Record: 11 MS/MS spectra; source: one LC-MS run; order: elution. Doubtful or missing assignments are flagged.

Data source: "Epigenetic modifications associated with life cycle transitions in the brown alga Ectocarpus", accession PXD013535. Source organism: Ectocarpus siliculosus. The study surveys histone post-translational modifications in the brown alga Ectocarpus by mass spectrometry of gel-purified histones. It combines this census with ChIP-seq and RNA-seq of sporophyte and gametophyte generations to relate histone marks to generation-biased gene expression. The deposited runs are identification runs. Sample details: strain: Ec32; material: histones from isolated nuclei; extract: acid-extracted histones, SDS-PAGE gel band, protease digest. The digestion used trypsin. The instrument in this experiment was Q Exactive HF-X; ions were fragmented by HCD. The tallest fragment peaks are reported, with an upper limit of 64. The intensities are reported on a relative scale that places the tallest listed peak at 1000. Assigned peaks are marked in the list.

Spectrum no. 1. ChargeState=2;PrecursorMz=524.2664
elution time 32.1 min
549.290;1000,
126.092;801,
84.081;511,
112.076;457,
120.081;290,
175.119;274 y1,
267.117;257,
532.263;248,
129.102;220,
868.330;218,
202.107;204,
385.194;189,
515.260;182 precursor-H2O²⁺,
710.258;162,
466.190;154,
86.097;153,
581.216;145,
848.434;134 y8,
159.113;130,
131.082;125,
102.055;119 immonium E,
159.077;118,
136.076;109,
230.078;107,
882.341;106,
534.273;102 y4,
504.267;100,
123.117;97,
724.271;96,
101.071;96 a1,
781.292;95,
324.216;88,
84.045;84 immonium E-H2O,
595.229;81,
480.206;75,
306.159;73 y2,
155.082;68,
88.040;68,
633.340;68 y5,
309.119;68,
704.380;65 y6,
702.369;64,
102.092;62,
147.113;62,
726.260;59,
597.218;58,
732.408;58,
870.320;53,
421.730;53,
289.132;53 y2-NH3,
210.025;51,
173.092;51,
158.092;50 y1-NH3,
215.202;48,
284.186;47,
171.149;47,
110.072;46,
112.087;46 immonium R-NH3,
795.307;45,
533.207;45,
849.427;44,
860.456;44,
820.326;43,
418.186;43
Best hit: QAGSAVEVMR
Confidence: 0.90
Other possibilities: none found
Observed mass: 1046.518 Da
Termini: one end was not made by the enzyme
Order taken from the database: Q1-A2, G3-S4, E7-V8

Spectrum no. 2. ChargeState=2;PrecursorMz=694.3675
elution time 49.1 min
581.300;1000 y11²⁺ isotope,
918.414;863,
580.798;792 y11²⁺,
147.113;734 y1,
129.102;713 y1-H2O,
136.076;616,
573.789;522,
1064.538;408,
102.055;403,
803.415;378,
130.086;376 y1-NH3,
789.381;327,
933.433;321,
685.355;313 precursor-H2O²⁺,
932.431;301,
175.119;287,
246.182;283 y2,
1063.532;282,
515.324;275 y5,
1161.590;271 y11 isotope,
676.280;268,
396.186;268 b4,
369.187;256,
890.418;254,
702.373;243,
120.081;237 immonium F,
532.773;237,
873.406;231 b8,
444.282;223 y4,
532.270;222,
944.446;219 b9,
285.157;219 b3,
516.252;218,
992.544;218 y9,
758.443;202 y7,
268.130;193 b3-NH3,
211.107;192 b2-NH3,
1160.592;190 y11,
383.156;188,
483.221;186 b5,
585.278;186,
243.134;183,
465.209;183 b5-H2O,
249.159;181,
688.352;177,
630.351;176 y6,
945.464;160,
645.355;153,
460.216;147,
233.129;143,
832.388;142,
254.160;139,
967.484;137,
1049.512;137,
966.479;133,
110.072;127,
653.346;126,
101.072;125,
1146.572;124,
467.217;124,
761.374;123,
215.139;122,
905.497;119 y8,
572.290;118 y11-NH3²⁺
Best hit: LNGQ[Ammonia-loss]SFKDAPTVK
Confidence: 0.70
Other possibilities: none found
Observed mass: 1386.720 Da

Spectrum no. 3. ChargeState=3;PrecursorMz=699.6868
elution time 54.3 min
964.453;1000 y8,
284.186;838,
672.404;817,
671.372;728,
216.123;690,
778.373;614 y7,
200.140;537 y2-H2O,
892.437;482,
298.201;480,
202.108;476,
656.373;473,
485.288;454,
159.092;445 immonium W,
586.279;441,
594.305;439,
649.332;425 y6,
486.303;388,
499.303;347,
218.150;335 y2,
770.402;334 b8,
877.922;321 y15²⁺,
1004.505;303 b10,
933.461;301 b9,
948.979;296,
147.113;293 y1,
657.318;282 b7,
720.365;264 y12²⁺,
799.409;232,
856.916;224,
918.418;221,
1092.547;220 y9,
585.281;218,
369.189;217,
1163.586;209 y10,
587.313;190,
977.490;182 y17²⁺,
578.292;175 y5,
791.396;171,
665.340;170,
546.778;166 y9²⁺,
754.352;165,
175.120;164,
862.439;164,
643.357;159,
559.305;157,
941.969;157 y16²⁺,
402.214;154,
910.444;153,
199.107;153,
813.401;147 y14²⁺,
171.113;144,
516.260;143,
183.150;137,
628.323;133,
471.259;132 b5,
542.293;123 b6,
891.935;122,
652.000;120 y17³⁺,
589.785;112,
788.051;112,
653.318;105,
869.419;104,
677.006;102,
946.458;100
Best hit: AAAKEADLYAKWEASSWAK as its M+1 isotope
Confidence: 0.99
Other possibilities: none found
Observed mass: 2096.039 Da (M+1 peak)
Order taken from the database: S15-W17

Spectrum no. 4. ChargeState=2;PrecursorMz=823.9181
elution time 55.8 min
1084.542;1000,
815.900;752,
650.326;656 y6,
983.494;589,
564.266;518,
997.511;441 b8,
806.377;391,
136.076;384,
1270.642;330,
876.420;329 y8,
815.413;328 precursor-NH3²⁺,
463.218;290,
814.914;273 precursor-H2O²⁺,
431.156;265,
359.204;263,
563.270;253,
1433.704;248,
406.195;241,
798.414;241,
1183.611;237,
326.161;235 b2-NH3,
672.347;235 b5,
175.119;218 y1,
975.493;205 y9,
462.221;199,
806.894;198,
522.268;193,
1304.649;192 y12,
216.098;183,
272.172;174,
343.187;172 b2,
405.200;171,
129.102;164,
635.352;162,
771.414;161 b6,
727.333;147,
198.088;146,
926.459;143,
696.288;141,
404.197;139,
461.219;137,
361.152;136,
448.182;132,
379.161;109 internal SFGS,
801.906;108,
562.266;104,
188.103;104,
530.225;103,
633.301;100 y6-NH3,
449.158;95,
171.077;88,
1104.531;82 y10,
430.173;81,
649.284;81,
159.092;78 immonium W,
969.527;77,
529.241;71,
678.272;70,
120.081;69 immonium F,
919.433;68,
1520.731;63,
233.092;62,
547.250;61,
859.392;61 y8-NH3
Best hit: WRTVEVPEPSFGSR
Confidence: 0.90
Other possibilities: none found
Observed mass: 1645.822 Da
Termini: one end was not made by the enzyme
Order taken from the database: W1-R2, T3-V4, P7-E8, P9-S13

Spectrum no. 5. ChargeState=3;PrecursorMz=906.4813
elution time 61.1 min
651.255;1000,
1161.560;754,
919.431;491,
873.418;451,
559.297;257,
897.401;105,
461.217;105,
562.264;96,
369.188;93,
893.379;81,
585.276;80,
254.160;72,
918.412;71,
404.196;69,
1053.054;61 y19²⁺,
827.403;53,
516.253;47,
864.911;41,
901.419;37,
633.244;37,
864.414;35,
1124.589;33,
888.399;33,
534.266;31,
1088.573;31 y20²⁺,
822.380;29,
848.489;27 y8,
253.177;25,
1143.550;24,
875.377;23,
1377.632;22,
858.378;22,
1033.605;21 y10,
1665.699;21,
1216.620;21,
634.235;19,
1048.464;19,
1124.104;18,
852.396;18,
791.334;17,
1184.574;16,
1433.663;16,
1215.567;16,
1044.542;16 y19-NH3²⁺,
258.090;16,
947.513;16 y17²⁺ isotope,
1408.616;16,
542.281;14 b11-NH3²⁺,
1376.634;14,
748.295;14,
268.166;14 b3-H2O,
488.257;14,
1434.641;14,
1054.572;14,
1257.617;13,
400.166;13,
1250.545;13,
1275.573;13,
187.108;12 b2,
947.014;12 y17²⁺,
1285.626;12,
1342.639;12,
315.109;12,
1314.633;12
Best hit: VSVGQAAPDFKLNNQN[Deamidated]GKPVALSSFK
Confidence: 0.55
Other possibilities: VSVGQAAPDFKLNN[Deamidated]QNGKPVALSSFK (0.10); VSVGQAAPDFKLN[Deamidated]NQNGKPVALSSFK (0.10); VSVGQAAPDFKLNNQ[Deamidated]NGKPVALSSFK (0.05)
The site of the modification is ambiguous.
Observed mass: 2716.422 Da

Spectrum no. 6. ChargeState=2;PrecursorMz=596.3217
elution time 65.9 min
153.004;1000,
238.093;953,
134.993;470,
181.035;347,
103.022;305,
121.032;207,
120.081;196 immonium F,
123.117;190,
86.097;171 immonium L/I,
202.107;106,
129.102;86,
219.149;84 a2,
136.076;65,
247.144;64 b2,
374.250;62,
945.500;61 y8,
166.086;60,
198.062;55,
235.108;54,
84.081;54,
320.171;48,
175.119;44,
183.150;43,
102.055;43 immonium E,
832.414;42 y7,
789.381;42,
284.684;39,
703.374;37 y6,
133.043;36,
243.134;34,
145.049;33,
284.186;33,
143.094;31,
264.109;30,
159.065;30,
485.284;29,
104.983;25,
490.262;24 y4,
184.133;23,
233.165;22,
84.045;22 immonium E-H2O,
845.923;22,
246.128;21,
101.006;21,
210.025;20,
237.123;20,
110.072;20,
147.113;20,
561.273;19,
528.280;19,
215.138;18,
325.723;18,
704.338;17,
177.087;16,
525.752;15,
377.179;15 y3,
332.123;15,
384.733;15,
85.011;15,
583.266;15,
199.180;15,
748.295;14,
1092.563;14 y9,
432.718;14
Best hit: VFLENVIRDS
Confidence: 0.90
Other possibilities: none found
Observed mass: 1190.629 Da
Termini: one end was not made by the enzyme
Order taken from the database: N5-V6, R8-S10

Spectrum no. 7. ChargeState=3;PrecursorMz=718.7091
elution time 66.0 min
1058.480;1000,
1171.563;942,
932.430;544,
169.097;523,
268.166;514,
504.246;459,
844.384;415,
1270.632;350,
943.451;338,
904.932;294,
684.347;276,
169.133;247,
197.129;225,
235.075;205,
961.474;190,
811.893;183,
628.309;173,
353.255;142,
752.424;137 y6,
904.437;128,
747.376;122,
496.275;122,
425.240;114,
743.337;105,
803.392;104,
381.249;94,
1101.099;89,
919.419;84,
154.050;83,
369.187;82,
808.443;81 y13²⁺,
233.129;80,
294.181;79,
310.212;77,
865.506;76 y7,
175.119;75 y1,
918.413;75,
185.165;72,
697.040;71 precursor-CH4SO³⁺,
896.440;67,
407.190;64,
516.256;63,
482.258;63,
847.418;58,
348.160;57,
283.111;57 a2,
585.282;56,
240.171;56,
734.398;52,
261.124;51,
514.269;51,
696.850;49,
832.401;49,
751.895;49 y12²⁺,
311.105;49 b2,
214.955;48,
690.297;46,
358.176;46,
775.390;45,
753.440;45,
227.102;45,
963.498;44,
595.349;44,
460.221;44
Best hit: M[Oxidation]YNILKEQDHLYTLLSR as its M+1 isotope
Confidence: 0.60
Other possibilities: none found
Observed mass: 2153.105 Da (M+1 peak)

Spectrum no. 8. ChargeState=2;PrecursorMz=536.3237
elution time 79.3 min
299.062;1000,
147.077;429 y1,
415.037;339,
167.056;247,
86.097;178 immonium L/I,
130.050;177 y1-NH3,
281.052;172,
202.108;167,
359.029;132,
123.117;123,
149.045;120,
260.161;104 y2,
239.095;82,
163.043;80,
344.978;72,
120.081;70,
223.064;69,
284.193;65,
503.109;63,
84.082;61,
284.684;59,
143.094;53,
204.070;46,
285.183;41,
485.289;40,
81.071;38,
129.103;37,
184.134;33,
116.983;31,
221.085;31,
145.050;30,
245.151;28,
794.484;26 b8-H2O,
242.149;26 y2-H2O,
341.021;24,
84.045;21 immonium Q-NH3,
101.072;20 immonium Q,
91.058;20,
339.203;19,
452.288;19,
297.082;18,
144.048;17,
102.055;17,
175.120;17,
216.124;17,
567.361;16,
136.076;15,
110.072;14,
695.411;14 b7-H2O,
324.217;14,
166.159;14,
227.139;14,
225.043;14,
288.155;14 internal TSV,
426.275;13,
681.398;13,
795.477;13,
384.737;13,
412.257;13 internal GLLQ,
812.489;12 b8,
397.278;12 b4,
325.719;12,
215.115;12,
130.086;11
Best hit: IGLLQTSVIQ
Confidence: 0.80
Other possibilities: none found
Observed mass: 1070.633 Da

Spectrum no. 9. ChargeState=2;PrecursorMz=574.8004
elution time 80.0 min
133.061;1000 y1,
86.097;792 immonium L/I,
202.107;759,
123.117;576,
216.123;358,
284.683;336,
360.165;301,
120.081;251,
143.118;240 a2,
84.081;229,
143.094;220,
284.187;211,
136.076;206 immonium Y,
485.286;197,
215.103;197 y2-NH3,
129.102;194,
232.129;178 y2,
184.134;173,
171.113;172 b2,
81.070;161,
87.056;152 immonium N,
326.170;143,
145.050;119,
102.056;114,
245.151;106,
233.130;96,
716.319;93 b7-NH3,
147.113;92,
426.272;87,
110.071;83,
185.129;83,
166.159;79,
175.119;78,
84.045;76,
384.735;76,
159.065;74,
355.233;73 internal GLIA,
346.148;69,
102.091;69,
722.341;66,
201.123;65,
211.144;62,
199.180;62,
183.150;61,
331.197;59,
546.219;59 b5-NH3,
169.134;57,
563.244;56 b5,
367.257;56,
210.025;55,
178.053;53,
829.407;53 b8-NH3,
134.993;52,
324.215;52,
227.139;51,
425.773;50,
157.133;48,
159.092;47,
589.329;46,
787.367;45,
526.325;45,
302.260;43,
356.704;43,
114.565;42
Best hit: GLDNYGLIAVN
Confidence: 0.65
Other possibilities: none found
Observed mass: 1147.586 Da

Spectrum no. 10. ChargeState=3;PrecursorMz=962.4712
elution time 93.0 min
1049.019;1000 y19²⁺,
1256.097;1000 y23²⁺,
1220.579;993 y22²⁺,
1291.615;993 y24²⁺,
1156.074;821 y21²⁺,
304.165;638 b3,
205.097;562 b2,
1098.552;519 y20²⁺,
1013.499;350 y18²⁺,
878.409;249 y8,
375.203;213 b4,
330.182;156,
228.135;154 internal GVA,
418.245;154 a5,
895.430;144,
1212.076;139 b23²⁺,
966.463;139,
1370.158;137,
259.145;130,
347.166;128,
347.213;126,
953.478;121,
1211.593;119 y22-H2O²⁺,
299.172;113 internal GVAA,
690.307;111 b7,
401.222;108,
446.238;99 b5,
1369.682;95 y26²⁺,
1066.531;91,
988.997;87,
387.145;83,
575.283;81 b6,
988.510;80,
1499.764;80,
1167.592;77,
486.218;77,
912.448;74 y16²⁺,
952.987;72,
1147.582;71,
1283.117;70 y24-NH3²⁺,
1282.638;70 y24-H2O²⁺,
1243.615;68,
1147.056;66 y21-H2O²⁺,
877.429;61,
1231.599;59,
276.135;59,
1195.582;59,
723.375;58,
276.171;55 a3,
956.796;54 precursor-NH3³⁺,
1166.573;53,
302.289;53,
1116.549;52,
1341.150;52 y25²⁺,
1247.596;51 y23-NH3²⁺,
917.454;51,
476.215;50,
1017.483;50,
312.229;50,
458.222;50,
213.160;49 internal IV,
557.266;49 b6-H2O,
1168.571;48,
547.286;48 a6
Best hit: FGVAAEDVATTAYEIVRVDRDSGELVC
Confidence: 0.90
Other possibilities: none found
Observed mass: 2884.392 Da
Order taken from the database: A12-D19, R20-G23, E24-C27

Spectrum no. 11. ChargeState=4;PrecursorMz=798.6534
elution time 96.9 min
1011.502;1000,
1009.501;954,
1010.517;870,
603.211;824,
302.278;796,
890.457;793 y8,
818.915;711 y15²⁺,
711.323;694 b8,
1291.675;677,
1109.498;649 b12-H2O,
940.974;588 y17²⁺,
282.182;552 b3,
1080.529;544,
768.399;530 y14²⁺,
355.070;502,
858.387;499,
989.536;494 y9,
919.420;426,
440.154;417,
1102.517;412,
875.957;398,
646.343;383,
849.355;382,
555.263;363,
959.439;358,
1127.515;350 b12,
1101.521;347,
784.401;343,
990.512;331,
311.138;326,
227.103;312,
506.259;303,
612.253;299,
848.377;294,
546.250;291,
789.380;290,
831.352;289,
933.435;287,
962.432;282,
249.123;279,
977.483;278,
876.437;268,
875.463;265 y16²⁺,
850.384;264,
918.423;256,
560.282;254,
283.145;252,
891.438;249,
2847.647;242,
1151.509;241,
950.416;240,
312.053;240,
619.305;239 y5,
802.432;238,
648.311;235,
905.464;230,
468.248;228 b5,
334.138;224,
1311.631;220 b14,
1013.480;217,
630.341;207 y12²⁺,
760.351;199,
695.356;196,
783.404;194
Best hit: PAIGEAGDIDTSLAMLTFENGVVATVDNSRK
Confidence: 0.90
Other possibilities: none found
Observed mass: 3190.584 Da
Termini: one end was not made by the enzyme
Order taken from the database: P1-I3, G4-E5, A6-D8, I9-S12, L13-A14, F18-E19, N20-V22, A24-V26, D27-K31